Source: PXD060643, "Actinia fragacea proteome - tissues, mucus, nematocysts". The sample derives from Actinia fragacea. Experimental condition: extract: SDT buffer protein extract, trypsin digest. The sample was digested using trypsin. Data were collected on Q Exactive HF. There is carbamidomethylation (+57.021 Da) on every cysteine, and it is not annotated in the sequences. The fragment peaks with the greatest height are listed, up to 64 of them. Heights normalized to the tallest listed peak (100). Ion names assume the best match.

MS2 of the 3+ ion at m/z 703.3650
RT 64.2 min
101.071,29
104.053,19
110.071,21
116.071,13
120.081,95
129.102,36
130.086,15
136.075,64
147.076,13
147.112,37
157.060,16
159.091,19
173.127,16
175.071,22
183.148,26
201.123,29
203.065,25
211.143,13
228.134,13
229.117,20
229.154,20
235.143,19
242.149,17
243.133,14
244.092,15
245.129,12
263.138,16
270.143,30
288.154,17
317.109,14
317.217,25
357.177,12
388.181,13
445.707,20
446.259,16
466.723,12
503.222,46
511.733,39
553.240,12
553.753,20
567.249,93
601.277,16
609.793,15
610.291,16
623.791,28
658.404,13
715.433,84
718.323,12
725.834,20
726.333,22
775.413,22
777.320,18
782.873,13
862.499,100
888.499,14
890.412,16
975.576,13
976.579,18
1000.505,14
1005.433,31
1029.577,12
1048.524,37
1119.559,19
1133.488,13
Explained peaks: {"147.112": "y1 +K", "317.217": "y3 +AV", "446.259": "y4 +E", "658.404": "y6 +LV", "715.433": "y7 +G", "862.499": "y8 +F", "975.576": "y9 +L", "203.065": "b2 +SD", "317.109": "b4 +GG", "553.240": "b6 +VH", "777.320": "b8 +SH", "890.412": "b9 +I", "445.707": "b9²⁺", "1005.433": "b10 +D", "503.222": "b10²⁺", "1133.488": "b11 +Q", "567.249": "b11²⁺", "623.791": "b12²⁺ +L", "725.834": "b14²⁺ +FG", "129.102": "y1-H2O", "130.086": "y1-NH3", "229.154": "y2-NH3", "175.071": "a2", "201.123": "int. ID-CO", "229.117": "int. ID", "242.149": "int. QL", "244.092": "int. DQ", "357.177": "int. IDQ", "101.071": "imm. Q", "110.071": "imm. H", "120.081": "imm. F", "726.333": "b14²⁺ M+1"}
Proposed peptides: {"SDGGVHSHIDQLFGLVEAVK": "99%"}
PTMs: none; Error: +1.6 ppm; Share of listed intensity explained: 62%; Bond coverage: 13 of 19; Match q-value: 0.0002; Source protein: 2,3-bisphosphoglycerate-independent phosphoglycerate mutase (LOC116302246, A0A6P8IKM3); Location: 122-141; Order not shown by the fragments: S1-D2, V5-H6, S7-H8, L15-V16, A18-V19